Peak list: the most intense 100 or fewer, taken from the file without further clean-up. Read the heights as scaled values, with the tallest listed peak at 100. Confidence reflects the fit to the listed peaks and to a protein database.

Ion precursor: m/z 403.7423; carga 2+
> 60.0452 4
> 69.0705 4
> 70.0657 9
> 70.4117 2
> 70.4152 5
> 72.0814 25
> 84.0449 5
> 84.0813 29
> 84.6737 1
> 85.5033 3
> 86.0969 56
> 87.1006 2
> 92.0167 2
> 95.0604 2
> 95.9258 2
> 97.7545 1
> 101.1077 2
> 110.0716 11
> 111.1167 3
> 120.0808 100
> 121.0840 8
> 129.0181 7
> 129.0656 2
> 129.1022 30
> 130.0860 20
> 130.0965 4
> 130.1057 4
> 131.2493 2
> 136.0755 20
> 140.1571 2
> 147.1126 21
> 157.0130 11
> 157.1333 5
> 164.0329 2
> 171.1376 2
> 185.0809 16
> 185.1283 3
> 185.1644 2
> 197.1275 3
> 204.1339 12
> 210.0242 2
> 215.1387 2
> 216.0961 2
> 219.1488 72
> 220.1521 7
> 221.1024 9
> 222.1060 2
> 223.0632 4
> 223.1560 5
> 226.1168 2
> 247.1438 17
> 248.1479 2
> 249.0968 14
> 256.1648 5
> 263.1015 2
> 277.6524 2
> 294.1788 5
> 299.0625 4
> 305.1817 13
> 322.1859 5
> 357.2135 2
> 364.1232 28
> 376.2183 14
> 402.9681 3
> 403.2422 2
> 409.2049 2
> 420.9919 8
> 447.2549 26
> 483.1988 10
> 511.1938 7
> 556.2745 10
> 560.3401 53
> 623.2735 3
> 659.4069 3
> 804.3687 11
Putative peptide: FVIAATGK
Assignment confidence: 0.99
PTMs: none; Chemical formula: C38H63N9O10; Mass error: +0.3 ppm; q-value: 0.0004; Species: Flavobacterium johnsoniae; Precursor neutral mass: 805.470 Da; Stretches of unproven order: none
Peak identities:
imm(V)	72.0814
imm(K-17)	84.0813
imm(L/I)	86.0969
imm(L/I) isotope	87.1006
imm(K)	101.1077
imm(F)	120.0808
imm(F) isotope	121.0840
y1-18	129.1022
y1-17	130.0860
y1-18 isotope	130.1057
y1	147.1126
int. IA-28	157.1333
int. IA	185.1283
y2	204.1339
a2	219.1488
a2 isotope	220.1521
b2	247.1438
b2 isotope	248.1479
int. IAA	256.1648
y3	305.1817
int. IAAT	357.2135
y4	376.2183
y5	447.2549
y6	560.3401
y7	659.4069

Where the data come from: Taxonomy: Flavobacterium johnsoniae. The sample: strain: CJ1827 (streptomycin-resistant derivative of ATCC 17061); material: cell lysate; medium: Casitone Yeast Extract (CYE); extract: anti-GFP co-immunoprecipitation after DSSO cross-linking. Peptides were generated by digestion with trypsin. Instrument: Q Exactive Plus. Charge deconvolution was applied to those fragments whose charge was readable.